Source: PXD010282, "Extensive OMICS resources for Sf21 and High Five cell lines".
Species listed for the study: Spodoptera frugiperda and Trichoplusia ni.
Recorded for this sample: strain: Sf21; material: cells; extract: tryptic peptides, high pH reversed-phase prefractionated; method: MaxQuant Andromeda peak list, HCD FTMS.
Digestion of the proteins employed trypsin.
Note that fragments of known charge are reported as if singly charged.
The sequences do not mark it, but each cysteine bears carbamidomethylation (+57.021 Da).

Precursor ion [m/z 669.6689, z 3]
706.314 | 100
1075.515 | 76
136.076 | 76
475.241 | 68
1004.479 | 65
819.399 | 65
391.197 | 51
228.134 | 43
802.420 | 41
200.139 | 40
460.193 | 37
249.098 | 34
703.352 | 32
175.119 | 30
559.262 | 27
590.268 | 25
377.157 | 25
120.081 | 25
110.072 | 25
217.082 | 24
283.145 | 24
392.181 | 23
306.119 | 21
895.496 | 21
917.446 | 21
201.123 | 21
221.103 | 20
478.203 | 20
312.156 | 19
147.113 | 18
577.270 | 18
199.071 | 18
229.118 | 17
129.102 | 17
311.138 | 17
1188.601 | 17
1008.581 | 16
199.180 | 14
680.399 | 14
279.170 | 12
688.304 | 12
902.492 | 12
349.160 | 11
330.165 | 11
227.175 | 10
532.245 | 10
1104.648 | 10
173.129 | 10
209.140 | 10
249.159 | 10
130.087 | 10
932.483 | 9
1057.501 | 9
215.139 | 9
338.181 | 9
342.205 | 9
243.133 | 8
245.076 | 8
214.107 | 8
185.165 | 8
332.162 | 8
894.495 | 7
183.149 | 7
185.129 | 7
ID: [-17.0265]-QHGATVELIASDVLDHYR (secure, 99%)
Modifications: cyclisation to pyroglutamate on the N-terminus; Molecular formula: C88H135N25O29; Precursor error: -0.4 ppm; Explained intensity: 69%; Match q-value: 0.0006; Precursor neutral mass: 2005.985 Da; Order not shown by the fragments: Q1-H2
Matched peaks:
706.314 | 100 b7
1075.515 | 76 y9
136.076 | 76 imm. Y
475.241 | 68 y3
1004.479 | 65 y8
819.399 | 65 b8
391.197 | 51 ?
228.134 | 43 ?
802.420 | 41 y6
200.139 | 40 ?
460.193 | 37 b5-H2O
249.098 | 34 b2
703.352 | 32 y5
175.119 | 30 y1
559.262 | 27 b6-H2O
590.268 | 25 y4
377.157 | 25 b4
120.081 | 25 ?
110.072 | 25 imm. H
217.082 | 24 ?
283.145 | 24 ?
392.181 | 23 ?
306.119 | 21 b3
895.496 | 21 ?
917.446 | 21 y7
201.123 | 21 int(TV)
221.103 | 20 a2
478.203 | 20 b5
312.156 | 19 int(TVE-H2O)
147.113 | 18 ?
577.270 | 18 b6
199.071 | 18 ?
229.118 | 17 int(VE)
129.102 | 17 ?
311.138 | 17 ?
1188.601 | 17 y10
1008.581 | 16 ?
199.180 | 14 int(LI-CO)
680.399 | 14 ?
279.170 | 12 ?
688.304 | 12 b7-H2O
902.492 | 12 ?
349.160 | 11 a4
330.165 | 11 int(TVE)
227.175 | 10 int(LI)
532.245 | 10 ?
1104.648 | 10 ?
173.129 | 10 int(TV-CO)
209.140 | 10 ?
249.159 | 10 ?
130.087 | 10 ?
932.483 | 9 b9
1057.501 | 9 y9-H2O
215.139 | 9 int(EL-CO)
338.181 | 9 y2
342.205 | 9 int(VEL)
243.133 | 8 int(EL)
245.076 | 8 ?
214.107 | 8 ?
185.165 | 8 ?
332.162 | 8 ?
894.495 | 7 ?
183.149 | 7 ?
185.129 | 7 int(IA)